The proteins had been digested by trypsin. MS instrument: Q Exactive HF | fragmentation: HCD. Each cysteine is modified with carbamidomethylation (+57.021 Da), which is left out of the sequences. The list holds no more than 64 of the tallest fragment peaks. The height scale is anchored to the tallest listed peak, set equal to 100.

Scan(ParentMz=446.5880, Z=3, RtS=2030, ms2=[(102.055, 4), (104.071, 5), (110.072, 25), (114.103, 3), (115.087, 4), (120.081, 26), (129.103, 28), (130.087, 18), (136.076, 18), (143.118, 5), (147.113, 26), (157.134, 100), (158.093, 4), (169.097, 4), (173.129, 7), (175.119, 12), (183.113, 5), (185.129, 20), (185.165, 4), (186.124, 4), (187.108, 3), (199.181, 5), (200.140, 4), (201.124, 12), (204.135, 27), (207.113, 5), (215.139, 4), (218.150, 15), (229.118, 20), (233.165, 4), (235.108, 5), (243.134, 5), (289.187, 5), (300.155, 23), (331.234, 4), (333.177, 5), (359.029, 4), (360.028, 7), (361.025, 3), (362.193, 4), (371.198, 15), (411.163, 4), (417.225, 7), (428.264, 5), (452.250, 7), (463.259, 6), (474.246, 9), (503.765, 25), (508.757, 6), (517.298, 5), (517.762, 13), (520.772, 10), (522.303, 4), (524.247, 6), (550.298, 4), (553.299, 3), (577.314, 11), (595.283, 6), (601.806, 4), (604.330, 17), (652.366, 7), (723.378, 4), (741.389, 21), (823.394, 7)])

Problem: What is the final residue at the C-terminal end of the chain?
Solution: Lysine (K)

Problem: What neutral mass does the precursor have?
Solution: 1336.742 Da [(m/z − 1.00728) × 3].

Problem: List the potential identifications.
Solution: AILDAIHSGELAK
Est. probability: 0.99
Lower-ranked matches: none in contention

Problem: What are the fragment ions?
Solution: 102.055 immonium E; 110.072 immonium H; 129.103 y1-H2O; 130.087 y1-NH3; 147.113 y1; 157.134 a2; 185.129 b2; 200.140 y2-H2O; 201.124 y2-NH3; 215.139 EL-CO internal; 218.150 y2; 229.118 LD internal; 243.134 EL internal; 300.155 LDA internal; 331.234 y3; 362.193 y7-H2O++; 371.198 y7++; 411.163 HSGE internal; 463.259 y9++; 517.298 y5; 520.772 y10++; 577.314 y11++; 604.330 y6; 723.378 y7-H2O; 741.389 y7

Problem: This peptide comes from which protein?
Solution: Phosphoenolpyruvate carboxykinase (ATP) (F2E4C6, Hordeum vulgare), residues 473 to 485.